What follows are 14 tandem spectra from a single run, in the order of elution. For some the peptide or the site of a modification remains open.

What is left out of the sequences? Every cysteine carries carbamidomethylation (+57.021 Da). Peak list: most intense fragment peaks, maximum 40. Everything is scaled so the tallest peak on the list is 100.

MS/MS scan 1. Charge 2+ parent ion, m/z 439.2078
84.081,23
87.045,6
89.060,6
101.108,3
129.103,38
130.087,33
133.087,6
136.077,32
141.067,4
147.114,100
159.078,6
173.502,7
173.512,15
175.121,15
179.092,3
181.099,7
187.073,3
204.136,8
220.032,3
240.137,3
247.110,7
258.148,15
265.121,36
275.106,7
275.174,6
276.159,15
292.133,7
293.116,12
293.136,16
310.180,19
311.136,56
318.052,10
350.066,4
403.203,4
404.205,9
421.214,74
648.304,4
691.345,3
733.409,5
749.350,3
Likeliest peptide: GETSGNGQK
Confidence: probable, 90%
Bonds covered: 3 of 8; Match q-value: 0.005; Taxon: Saccharomyces cerevisiae; Observed mass: 876.401 Da
Peak annotations:
m/z 84.081: immonium K-NH3
m/z 101.108: immonium K
m/z 129.103: y1-H2O
m/z 130.087: y1-NH3
m/z 147.114: y1
m/z 159.078: a2
m/z 187.073: b2
m/z 258.148: y2-NH3
m/z 275.174: y2
m/z 691.345: y7

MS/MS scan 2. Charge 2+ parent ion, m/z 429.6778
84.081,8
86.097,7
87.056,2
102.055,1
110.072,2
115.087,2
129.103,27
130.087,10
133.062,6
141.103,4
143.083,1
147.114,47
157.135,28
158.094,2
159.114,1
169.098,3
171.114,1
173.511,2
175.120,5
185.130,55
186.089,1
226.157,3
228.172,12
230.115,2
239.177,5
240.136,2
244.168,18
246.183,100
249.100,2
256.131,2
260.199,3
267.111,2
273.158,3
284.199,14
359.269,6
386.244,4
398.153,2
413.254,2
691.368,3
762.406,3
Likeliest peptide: EHMQEAN
Confidence: favoured, 80%
Observed mass: 857.341 Da
Peak annotations:
m/z 87.056: immonium N
m/z 102.055: a1
m/z 110.072: immonium H
m/z 133.062: y1
m/z 186.089: y2-H2O
m/z 249.100: b2-H2O
m/z 267.111: b2
m/z 398.153: b3

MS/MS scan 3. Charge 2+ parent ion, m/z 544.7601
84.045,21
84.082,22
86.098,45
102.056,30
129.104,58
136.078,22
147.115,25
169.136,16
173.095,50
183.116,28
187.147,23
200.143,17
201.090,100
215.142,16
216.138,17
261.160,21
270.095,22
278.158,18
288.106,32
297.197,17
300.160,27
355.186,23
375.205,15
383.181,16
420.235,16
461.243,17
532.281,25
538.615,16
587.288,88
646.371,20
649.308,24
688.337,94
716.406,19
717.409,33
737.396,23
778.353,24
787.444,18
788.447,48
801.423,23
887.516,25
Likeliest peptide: AEEEKHAM[Oxidation]K
Confidence: probable, 85%
Bonds covered: 2 of 8; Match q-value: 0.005; Taxon: Saccharomyces cerevisiae; Observed mass: 1087.506 Da
Peak annotations:
m/z 84.045: immonium E-H2O
m/z 84.082: immonium K-NH3
m/z 102.056: immonium E
m/z 147.115: y1
m/z 173.095: a2
m/z 201.090: b2

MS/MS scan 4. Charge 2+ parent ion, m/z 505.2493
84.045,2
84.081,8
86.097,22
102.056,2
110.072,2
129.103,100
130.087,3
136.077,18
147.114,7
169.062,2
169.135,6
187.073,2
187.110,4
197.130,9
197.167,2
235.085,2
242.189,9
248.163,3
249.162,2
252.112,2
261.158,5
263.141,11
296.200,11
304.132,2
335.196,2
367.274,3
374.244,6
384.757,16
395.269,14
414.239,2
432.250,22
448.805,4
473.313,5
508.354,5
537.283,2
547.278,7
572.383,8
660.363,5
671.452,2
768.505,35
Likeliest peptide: EGYLDPSTK
Confidence: secure, 99%
Bonds covered: 7 of 8; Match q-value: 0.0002; Taxon: Saccharomyces cerevisiae; Observed mass: 1008.484 Da
Peak annotations:
m/z 84.045: immonium E-H2O
m/z 84.081: immonium K-NH3
m/z 86.097: immonium L/I
m/z 102.056: a1
m/z 129.103: y1-H2O
m/z 130.087: y1-NH3
m/z 136.077: immonium Y
m/z 147.114: y1
m/z 169.062: b2-H2O
m/z 187.073: b2
m/z 248.163: y2
m/z 335.196: y3
m/z 414.239: y4-H2O
m/z 432.250: y4
m/z 547.278: y5
m/z 660.363: y6
Probably mixed in: IKPVVVINK/2 at m/z 505.35, with b2 242.189, y2 261.158, y3 374.244, y4 473.313, y5 572.383, y6 671.452, y7 768.505

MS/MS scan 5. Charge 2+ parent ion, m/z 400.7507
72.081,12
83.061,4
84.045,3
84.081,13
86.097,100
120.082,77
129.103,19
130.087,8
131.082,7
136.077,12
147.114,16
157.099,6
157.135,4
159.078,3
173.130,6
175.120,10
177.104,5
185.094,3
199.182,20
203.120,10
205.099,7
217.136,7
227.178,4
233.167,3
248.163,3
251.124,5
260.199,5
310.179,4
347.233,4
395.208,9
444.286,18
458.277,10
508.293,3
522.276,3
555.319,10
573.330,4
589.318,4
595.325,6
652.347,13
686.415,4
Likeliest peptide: VGLVADVK
Confidence: probable, 90%
Bonds covered: 3 of 7; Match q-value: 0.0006; Taxon: Saccharomyces cerevisiae; Observed mass: 799.487 Da
Peak annotations:
m/z 72.081: immonium V
m/z 84.081: immonium K-NH3
m/z 86.097: immonium L/I
m/z 129.103: a2
m/z 130.087: y1-NH3
m/z 147.114: y1
m/z 157.099: b2
m/z 555.319: b6

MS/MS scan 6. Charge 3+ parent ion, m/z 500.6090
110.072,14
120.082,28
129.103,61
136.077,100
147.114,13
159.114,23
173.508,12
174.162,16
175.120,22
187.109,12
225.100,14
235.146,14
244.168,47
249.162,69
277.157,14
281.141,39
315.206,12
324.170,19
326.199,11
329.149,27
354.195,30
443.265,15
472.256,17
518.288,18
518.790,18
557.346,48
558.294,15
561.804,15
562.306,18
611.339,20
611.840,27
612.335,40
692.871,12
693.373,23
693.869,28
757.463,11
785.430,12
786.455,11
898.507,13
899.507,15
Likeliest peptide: LYSQNHEILLNR
Confidence: probable, 90%
Bonds covered: 4 of 11; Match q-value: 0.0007; Taxon: Saccharomyces cerevisiae; Observed mass: 1498.805 Da
Peak annotations:
m/z 110.072: immonium H
m/z 136.077: immonium Y
m/z 175.120: y1
m/z 249.162: a2
m/z 277.157: b2
m/z 612.335: y10++
m/z 693.869: y11++
m/z 757.463: y6

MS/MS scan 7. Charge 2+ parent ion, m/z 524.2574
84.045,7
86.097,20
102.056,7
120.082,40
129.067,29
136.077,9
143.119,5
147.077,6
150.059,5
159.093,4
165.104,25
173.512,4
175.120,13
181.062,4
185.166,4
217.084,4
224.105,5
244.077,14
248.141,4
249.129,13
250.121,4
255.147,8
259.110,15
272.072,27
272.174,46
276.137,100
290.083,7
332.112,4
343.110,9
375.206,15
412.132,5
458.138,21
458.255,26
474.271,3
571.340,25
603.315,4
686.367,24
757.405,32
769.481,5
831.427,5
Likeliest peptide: TDDLEDALR
Confidence: probable, 90%
Bonds covered: 5 of 8; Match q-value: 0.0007; Taxon: Saccharomyces cerevisiae; Observed mass: 1046.500 Da
Peak annotations:
m/z 84.045: immonium E-H2O
m/z 86.097: immonium L/I
m/z 102.056: immonium E
m/z 175.120: y1
m/z 217.084: b2
m/z 332.112: b3
m/z 474.271: y4
m/z 603.315: y5
m/z 831.427: y7

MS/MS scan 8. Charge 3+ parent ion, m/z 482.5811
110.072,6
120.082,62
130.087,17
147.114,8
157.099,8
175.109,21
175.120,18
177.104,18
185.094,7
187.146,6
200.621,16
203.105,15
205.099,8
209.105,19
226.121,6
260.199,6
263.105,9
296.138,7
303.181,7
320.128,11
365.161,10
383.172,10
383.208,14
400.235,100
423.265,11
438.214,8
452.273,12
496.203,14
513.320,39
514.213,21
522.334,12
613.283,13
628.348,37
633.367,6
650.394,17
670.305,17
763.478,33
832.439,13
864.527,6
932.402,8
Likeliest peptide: NNIFATQFHPEK
Confidence: uncertain, 55%
Observed mass: 1444.721 Da
Peak annotations:
m/z 110.072: immonium H
m/z 120.082: immonium F
m/z 130.087: y1-NH3
m/z 147.114: y1

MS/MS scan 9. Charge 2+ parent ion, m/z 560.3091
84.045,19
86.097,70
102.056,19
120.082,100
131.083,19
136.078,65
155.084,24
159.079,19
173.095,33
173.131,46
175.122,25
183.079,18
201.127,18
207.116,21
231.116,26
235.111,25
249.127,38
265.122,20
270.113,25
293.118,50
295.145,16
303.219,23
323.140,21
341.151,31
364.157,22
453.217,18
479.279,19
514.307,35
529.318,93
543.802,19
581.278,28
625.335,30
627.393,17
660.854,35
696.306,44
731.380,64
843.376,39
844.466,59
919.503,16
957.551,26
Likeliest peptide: SLYELPVNGK
Confidence: probable, 90%
Bonds covered: 3 of 9; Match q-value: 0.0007; Taxon: Saccharomyces cerevisiae; Observed mass: 1118.604 Da
Peak annotations:
m/z 84.045: immonium E-H2O
m/z 86.097: immonium L/I
m/z 102.056: immonium E
m/z 136.078: immonium Y
m/z 173.131: a2
m/z 201.127: b2
m/z 514.307: y5
m/z 627.393: y6
m/z 919.503: y8

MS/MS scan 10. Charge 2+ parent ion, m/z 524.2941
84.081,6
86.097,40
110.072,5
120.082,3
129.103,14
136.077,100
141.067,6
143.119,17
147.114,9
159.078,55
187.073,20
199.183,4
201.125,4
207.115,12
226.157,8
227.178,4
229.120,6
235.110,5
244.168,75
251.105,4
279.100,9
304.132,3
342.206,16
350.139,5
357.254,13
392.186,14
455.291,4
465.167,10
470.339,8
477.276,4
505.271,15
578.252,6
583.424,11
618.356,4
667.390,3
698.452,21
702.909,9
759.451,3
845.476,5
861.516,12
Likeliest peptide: DAYDIIIPK
Confidence: secure, 99%
Bonds covered: 7 of 8; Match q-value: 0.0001; Taxon: Saccharomyces cerevisiae; Observed mass: 1046.574 Da
Peak annotations:
m/z 84.081: immonium K-NH3
m/z 86.097: immonium L/I
m/z 129.103: y1-H2O
m/z 136.077: immonium Y
m/z 147.114: y1
m/z 159.078: a2
m/z 187.073: b2
m/z 199.183: internal II-CO
m/z 201.125: internal DI-CO
m/z 207.115: internal AY-CO
m/z 226.157: y2-H2O
m/z 227.178: internal II
m/z 229.120: internal DI
m/z 235.110: internal AY
m/z 244.168: y2
m/z 251.105: internal YD-CO
m/z 279.100: internal YD
m/z 342.206: internal DII
m/z 350.139: b3
m/z 357.254: y3
m/z 392.186: internal YDI
m/z 455.291: internal DIII
m/z 465.167: b4
m/z 470.339: y4
m/z 505.271: internal YDII
m/z 578.252: b5
m/z 583.424: y5
m/z 698.452: y6
m/z 861.516: y7

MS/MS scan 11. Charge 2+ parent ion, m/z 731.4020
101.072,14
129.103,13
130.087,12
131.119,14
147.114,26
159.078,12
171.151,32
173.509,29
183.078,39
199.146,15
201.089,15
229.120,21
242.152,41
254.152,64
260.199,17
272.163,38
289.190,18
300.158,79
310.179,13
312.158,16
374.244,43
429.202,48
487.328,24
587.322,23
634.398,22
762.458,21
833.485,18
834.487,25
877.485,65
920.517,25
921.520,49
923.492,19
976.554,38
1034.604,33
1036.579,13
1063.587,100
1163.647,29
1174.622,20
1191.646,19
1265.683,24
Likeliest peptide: [Acetyl]-SAVEISPDVLVYK
Confidence: secure, 99%
Bonds covered: 7 of 12; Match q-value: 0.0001; Taxon: Saccharomyces cerevisiae; Observed mass: 1460.789 Da
Peak annotations:
m/z 129.103: y1-H2O
m/z 130.087: y1-NH3
m/z 147.114: y1
m/z 183.078: b2-H2O
m/z 201.089: b2
m/z 272.163: a3
m/z 300.158: b3
m/z 310.179: y2
m/z 312.158: internal PDV
m/z 429.202: b4
m/z 833.485: y7
m/z 920.517: y8

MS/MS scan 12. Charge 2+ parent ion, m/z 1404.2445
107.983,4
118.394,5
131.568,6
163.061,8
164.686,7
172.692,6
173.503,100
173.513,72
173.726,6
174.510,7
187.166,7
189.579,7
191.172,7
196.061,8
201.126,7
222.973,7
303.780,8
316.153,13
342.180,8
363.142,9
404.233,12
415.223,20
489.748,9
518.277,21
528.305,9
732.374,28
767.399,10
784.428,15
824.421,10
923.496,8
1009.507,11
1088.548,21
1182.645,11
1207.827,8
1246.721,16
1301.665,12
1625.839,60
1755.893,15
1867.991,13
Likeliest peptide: IDSLVANAGVLEPVQNVNEIDVNAWK
Confidence: probable, 90%
Bonds covered: 9 of 25; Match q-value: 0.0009; Taxon: Saccharomyces cerevisiae; Observed mass: 2806.474 Da
Peak annotations:
m/z 201.126: a2
m/z 316.153: b3
m/z 342.180: internal VQN
m/z 404.233: y3
m/z 415.223: internal DSLV
m/z 518.277: y4
m/z 528.305: b5
m/z 732.374: y6
m/z 767.399: b8-NH3
m/z 784.428: b8
m/z 824.421: b9-NH3
m/z 923.496: b10-NH3
m/z 1088.548: y9
m/z 1182.645: b12
m/z 1301.665: y11
m/z 1625.839: y14

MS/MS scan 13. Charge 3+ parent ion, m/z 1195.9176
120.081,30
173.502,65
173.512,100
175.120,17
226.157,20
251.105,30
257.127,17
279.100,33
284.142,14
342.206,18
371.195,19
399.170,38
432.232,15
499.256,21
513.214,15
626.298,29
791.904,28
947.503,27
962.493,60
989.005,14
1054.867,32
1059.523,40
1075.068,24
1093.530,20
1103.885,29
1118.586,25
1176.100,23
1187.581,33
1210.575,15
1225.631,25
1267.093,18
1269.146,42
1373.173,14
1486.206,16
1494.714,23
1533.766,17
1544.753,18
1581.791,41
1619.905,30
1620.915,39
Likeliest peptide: LEQQVNELVNSINSEYGNLNFSPVQHYYMR
Confidence: uncertain, 60%
Observed mass: 3584.731 Da
Peak annotations:
m/z 120.081: immonium F
m/z 175.120: y1
m/z 371.195: b3
m/z 499.256: b4
m/z 1093.530: y8
m/z 1267.093: y21++
m/z 1373.173: y23++
m/z 1486.206: y25-NH3++
m/z 1494.714: y25++

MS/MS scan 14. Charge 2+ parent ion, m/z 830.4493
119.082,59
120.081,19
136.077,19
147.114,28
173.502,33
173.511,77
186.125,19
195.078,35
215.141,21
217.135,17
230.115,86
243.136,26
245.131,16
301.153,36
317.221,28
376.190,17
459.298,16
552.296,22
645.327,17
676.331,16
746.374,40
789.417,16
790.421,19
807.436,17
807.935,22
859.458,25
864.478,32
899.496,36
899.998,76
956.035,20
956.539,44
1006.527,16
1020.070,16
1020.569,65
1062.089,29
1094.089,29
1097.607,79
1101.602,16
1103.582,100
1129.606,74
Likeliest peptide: NVTMIDDLIHFTLK
Confidence: uncertain, 60%
Observed mass: 1658.884 Da
Peak annotations:
m/z 120.081: immonium F
m/z 147.114: y1
m/z 186.125: a2
m/z 1101.602: y9

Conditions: Origin (species): Saccharomyces cerevisiae. Sample conditions: method: nano C18 LC, Orbitrap Fusion DDA, label-free. Cleaved with trypsin. Which fragmentation method? HCD.